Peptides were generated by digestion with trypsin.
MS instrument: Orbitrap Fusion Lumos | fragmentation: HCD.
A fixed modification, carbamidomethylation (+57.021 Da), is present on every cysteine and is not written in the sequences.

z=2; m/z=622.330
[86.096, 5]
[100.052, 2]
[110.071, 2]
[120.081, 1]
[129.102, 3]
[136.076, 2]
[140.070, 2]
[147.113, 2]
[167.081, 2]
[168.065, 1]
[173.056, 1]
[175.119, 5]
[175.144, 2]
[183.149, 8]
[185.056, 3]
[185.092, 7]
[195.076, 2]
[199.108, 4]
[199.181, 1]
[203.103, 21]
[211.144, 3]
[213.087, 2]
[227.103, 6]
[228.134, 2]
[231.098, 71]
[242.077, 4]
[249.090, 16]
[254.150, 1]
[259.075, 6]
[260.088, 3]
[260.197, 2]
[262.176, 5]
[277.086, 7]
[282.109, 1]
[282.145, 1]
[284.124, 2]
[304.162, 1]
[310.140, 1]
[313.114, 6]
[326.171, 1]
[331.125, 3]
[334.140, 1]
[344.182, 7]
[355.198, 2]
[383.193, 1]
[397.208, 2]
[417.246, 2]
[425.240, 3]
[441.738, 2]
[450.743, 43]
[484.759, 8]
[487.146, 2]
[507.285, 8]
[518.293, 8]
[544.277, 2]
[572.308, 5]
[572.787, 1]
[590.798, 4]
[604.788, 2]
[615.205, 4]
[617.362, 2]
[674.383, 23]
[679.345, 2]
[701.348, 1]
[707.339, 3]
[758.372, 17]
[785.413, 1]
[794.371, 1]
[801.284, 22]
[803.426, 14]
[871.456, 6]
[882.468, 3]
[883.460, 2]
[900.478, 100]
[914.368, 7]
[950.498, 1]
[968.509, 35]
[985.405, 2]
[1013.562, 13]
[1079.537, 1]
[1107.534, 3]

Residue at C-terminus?
The residue is arginine (R).

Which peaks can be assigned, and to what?
175.119	y1
304.162	y2
417.246	y3
518.293	y4
617.362	y5
674.383	y6
803.426	y7
900.478	y8
450.743	y8++
1013.562	y9
507.285	y9++
231.098	b2
344.182	b3
785.413	y7-H2O
882.468	y8-H2O
883.460	y8-NH3
441.738	y8-H2O++
213.087	b2-H2O
326.171	b3-H2O
203.103	a2
183.149	int. LP-CO
199.108	int. PE-CO
211.144	int. LP
227.103	int. PE
284.124	int. PEG
383.193	int. PEGV
397.208	int. LPEG
86.096	imm L/I

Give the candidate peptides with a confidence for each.
TELPEGVTLER
Estimated confidence: near certain

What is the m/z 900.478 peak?
m/z 900.478 is identified as y8, representing the last 8 residues (PEGVTLER), charge 1+.